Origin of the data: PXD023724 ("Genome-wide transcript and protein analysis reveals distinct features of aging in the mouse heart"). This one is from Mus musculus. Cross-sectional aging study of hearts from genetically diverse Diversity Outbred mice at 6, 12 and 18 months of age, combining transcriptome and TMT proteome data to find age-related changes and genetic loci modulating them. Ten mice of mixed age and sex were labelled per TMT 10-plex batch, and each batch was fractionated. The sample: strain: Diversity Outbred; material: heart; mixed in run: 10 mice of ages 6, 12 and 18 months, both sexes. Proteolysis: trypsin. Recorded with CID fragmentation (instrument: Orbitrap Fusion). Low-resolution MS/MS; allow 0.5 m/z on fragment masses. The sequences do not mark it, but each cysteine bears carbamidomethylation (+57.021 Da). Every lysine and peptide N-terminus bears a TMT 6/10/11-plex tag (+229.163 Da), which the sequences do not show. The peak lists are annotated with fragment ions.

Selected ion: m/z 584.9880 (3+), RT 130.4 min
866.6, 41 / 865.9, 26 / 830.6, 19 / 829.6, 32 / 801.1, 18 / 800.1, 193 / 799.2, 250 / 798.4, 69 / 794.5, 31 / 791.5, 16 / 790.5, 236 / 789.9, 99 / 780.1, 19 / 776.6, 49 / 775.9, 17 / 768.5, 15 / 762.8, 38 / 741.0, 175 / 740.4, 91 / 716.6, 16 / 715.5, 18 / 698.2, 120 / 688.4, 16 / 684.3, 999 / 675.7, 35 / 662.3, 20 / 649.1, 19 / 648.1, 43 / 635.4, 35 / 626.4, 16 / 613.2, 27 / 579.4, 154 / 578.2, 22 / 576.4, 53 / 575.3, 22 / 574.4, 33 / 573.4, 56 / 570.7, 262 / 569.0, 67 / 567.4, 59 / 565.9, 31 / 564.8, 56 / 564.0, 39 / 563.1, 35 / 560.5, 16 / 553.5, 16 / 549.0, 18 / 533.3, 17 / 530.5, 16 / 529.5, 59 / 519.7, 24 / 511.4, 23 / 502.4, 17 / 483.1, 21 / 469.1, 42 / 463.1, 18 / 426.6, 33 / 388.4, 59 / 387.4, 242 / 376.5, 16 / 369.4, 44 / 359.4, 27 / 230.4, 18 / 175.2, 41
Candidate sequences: no peptide assigned
Precursor neutral mass: 1751.942 Da